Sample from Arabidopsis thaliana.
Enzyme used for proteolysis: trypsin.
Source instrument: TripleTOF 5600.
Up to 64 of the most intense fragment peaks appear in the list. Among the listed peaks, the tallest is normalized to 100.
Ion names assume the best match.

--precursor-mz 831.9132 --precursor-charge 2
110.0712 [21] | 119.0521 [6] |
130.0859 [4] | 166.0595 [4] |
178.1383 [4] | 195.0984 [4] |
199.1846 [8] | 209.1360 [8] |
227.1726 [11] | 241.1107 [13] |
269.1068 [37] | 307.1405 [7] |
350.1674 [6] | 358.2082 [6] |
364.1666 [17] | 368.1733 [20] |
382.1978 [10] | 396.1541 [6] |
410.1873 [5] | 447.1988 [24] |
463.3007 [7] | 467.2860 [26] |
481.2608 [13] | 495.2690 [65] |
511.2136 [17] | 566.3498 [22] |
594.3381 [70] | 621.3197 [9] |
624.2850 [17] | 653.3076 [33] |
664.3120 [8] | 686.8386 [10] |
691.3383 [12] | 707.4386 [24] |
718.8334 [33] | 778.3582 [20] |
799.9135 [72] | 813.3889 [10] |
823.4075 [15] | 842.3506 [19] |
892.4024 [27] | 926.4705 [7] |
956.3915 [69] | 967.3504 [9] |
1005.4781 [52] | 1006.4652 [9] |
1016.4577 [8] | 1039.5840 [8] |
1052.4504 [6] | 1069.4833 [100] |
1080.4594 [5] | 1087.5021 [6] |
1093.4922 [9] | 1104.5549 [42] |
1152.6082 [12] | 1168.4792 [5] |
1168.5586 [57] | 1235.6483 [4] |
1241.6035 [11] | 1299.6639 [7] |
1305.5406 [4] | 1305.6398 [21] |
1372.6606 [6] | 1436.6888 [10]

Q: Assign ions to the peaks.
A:
y2	307.1405
y3	364.1666
y5	624.2850
y7	842.3506
y8	956.3915
y9	1069.4833
y10	1168.5586
y11²⁺	653.3076
y12²⁺	718.8334
b2	227.1726
b4	495.2690
b5	594.3381
b6	707.4386
b10	1152.6082
b11	1299.6639
y1-NH3	130.0859
y4-CH4SO	447.1988
y7-CH4SO	778.3582
y8-CH4SO	892.4024
y9-CH4SO	1005.4781
y9-NH3	1052.4504
y10-CH4SO	1104.5549
y11-CH4SO	1241.6035
a5	566.3498
precursor-CH4SO²⁺	799.9135
precursor-NH3²⁺	823.4075
int(MH-CO)	241.1107
int(MH)	269.1068
int(MHV)	368.1733
int(IMHV)	481.2608
immonium H	110.0712

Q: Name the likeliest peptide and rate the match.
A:
1. LIMHVINSMLM[Oxidation]GC[Carbamidomethyl]K - 99%

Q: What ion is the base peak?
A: m/z 1069.4833, ion y9, the last 9 residues (INSMLMGCK), charge 1+.

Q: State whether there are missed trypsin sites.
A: No missed cleavages.